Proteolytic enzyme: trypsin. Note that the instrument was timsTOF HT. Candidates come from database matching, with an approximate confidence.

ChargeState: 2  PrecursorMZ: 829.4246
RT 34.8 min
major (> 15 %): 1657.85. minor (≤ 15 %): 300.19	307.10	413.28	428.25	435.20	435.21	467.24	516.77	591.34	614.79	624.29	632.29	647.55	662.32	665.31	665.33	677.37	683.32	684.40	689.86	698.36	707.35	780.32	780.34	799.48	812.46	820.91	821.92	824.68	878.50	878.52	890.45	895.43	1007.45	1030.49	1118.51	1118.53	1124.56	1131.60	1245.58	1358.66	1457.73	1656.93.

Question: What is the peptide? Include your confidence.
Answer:
1) SIVLQSHLDMVC(cam)QK - high, 99%

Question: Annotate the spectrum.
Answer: y3 +C(cam)QK at 435.20, y5 +MV at 665.31, y6 +D at 780.34, y8 +HL at 1030.49, y10 +QS at 1245.58, y11 +L at 1358.66, y12 +V at 1457.73, b3 +SIV at 300.19, b4 +L at 413.28, b8 at 878.50, b10 +DM at 1124.56, precursor-NH3^2+ at 820.91, precursor at 1657.85

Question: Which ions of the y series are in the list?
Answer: y3, y5, y6, y8, y10, y11 and y12.

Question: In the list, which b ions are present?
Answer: b3, b4, b8 and b10.

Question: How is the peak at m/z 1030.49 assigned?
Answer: That's y8 at m/z 1030.49, in other words the last 8 residues (HLDMVCQK), charge 1+.